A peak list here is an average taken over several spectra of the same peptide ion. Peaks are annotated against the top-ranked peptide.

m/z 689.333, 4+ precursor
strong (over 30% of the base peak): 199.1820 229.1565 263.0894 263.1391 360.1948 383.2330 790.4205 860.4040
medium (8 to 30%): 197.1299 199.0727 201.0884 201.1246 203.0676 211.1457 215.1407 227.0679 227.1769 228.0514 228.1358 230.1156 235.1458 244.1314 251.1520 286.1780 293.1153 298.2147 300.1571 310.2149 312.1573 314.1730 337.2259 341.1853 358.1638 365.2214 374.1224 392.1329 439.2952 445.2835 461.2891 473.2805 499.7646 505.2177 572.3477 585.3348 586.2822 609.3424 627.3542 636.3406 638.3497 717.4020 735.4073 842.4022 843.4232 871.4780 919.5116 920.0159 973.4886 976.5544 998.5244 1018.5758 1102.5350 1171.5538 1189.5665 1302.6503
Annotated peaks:
mz,ion
244.1314,internal ATA
263.0894,y2
298.2147,internal ALL
300.1571,internal LDA
314.1730,internal EAL
358.1638,internal LED
374.1224,y3-H2O
383.2330,b4-NH3
392.1329,y3
505.2177,y4
586.2822,b11-H2O^2
842.4022,b8-H2O
843.4232,b16-NH3^2
860.4040,b8
973.4886,b9
1102.5350,b10
1171.5538,b11-H2O
1189.5665,b11
1302.6503,b12
ID: IKASDESELESLLDATAYEALLEDE
Conf.: strong, 90%
Bond coverage: 8 of 24
Source protein: Glycine cleavage system H protein (gcvH, P0A6T9)
Species: Escherichia coli

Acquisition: Sample source (organism): Escherichia coli. Fragmentation by HCD.